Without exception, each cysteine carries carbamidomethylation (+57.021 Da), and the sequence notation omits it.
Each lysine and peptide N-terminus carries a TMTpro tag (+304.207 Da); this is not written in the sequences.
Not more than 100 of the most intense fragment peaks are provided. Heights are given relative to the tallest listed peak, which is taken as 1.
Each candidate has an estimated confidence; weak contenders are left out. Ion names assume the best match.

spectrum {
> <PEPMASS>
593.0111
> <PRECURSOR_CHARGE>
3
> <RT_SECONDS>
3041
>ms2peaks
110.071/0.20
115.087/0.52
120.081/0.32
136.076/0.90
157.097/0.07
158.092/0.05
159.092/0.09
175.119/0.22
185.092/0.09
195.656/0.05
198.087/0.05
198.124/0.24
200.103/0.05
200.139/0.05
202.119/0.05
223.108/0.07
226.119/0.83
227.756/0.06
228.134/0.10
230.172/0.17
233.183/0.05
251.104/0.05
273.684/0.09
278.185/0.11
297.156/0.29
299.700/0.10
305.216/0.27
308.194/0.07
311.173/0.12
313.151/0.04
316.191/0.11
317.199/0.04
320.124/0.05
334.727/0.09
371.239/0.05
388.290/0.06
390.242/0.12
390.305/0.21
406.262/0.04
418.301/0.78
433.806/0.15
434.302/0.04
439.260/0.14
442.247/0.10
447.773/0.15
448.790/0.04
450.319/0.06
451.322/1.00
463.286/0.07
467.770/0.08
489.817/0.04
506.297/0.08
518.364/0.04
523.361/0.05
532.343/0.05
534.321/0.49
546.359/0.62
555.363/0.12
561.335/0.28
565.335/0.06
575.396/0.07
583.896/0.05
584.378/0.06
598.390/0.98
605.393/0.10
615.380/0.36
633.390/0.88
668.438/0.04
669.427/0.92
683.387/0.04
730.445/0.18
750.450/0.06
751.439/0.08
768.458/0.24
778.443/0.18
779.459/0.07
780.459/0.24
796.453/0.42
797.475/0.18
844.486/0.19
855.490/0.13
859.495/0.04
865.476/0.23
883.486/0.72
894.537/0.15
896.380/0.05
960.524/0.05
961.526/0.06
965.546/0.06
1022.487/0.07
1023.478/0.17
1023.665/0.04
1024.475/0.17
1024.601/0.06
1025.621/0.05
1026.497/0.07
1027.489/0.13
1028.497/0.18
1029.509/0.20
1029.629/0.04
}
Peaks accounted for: 120.08 immonium F, 136.08 immonium Y, 157.10 int(SP-CO), 185.09 int(SP), 198.12 int(PQ-CO), 200.10 int(QA), 223.11 int(SY-CO), 226.12 int(PQ), 251.10 int(SY), 297.16 int(PQA), 299.70 y2 2+, 305.22 intact tag, 313.15 int(SPQ), 390.31 a1, 418.30 b1, 439.26 y5-NH3 2+, 447.77 y5 2+, 451.32 y1, 518.36 a2, 546.36 b2, 598.39 y2, 605.39 a3, 615.38 b3-H2O, 633.39 b3, 669.43 y3, 768.46 a4, 778.44 b4-H2O, 780.46 y4-NH3, 796.45 b4, 855.49 a5, 865.48 b5-H2O, 883.49 b5, 894.54 y5
Interpretation: IQSYSPQAFK
Confidence: very high, 99%
Error: +2.7 ppm
Intensity explained: 64%
Cleavages seen: 8 of 9
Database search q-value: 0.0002
Protein: Serine/threonine-protein kinase LATS1 (LATS1, O95835)
Location: 631-640
Observed mass: 1776.011 Da

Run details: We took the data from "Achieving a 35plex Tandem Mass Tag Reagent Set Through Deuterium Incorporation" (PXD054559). Organism(s): Homo sapiens. For digestion, trypsin was used. Precursor fragmentation: HCD.